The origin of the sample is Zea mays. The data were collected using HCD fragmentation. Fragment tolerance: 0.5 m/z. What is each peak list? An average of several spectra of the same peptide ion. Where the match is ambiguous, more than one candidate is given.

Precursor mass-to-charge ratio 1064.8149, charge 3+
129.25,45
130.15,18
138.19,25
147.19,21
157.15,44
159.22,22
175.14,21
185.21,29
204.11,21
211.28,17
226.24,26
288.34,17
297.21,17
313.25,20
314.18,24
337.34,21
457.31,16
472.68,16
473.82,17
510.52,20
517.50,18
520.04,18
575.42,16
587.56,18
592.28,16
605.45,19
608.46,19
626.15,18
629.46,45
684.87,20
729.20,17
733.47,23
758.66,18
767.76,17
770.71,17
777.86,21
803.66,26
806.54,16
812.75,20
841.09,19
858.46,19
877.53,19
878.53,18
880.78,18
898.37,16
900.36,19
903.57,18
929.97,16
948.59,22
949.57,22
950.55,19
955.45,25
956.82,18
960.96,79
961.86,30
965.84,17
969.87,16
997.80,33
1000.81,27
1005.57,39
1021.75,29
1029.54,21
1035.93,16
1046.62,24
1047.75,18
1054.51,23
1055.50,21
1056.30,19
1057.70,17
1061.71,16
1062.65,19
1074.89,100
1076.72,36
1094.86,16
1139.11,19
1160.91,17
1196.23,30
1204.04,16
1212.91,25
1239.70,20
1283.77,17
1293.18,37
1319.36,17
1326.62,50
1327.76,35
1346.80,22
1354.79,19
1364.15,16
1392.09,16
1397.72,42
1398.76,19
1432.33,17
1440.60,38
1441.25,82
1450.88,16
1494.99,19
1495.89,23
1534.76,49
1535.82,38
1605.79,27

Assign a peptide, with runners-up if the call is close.
AIQPGAAC[Carbamidomethyl]FEPNTMVAHASYAFNDYYQR (prob. 0.99)

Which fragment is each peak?
175.14 y1, 629.46 y4, 858.46 y6, 1005.57 y7, 1076.72 y8, 1239.70 y9, 1326.62 y10, 1397.72 y11, 1534.76 y12, 1605.79 y13, 803.66 y13 2+, 1074.89 y18 2+, 1139.11 y19 2+, 1212.91 y20 2+, 1392.09 y24 2+, 1440.60 y25 2+, 960.96 y25 3+, 185.21 b2, 313.25 b3, 1094.86 b21 2+, 157.15 y1-H2O or a2, 1327.76 y10 iso1, 1398.76 y11 iso1, 1535.82 y12 iso1

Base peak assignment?
The ion observed at m/z 1074.89 is y18 2+. It represents the last 18 residues (PNTMVAHASYAFNDYYQR), charge 2+.